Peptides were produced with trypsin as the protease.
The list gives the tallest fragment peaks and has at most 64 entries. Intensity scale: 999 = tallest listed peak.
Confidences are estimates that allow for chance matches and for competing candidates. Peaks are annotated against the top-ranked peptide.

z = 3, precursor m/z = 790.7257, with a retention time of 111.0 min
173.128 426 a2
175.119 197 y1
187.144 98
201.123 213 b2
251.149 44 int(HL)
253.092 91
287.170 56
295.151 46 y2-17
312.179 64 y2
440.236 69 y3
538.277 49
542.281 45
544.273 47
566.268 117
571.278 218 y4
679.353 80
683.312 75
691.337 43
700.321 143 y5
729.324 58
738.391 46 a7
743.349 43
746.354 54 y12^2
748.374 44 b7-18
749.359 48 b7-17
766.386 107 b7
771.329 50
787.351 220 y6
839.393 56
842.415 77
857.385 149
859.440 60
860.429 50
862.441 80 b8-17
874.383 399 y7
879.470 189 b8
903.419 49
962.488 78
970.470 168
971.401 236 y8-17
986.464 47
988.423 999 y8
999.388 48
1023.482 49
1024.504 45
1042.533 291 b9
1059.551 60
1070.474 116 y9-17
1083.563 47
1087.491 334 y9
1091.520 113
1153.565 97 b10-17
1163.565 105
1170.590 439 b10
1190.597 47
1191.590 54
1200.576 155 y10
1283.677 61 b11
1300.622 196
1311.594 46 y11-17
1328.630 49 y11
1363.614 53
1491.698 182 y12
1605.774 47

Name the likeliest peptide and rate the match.
SLLNNSHLYQLVNSSEMQHR
Estimated probability: 0.99
Alternatives: nothing close